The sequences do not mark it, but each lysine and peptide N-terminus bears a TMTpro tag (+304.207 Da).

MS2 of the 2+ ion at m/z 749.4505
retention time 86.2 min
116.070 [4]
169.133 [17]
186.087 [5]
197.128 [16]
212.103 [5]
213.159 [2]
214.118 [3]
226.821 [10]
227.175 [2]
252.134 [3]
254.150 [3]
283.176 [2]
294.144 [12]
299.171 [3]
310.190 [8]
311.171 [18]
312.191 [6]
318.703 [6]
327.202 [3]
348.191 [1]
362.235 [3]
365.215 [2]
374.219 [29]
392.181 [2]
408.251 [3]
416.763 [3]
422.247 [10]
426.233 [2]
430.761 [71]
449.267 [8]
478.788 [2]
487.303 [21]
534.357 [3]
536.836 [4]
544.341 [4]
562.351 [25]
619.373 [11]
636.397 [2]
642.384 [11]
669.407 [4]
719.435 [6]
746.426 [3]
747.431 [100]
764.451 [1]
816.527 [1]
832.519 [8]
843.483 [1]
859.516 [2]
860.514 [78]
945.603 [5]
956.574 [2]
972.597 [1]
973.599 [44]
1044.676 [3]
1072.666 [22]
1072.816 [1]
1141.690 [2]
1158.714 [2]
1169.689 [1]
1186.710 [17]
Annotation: 116.070 -> y1; 186.087 -> int(GQ); 197.128 -> y2-H2O; 212.103 -> int(NP); 213.159 -> int(LV); 214.118 -> int(VN); 227.175 -> int(LL); 299.171 -> int(IGQ); 311.171 -> int(VNP); 312.191 -> y3; 327.202 -> int(LVN); 362.235 -> b1; 426.233 -> y4; 449.267 -> b2; 534.357 -> a3; 544.341 -> b3-H2O; 562.351 -> b3; 619.373 -> b4; 719.435 -> a5; 747.431 -> b5; 832.519 -> a6; 843.483 -> b6-NH3; 860.514 -> b6; 945.603 -> a7; 956.574 -> b7-NH3; 973.599 -> b7; 1044.676 -> a8; 1072.666 -> b8; 1158.714 -> a9; 1169.689 -> b9-NH3; 1186.710 -> b9
Candidates, best first:
1) GSIGQLLVNPVP, probability 0.99
Error: -1.5 ppm; Intensity explained: 63%; Measured neutral mass: 1496.886 Da

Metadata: The proteins were cleaved with trypsin. Acquisition was done on Orbitrap Fusion Lumos.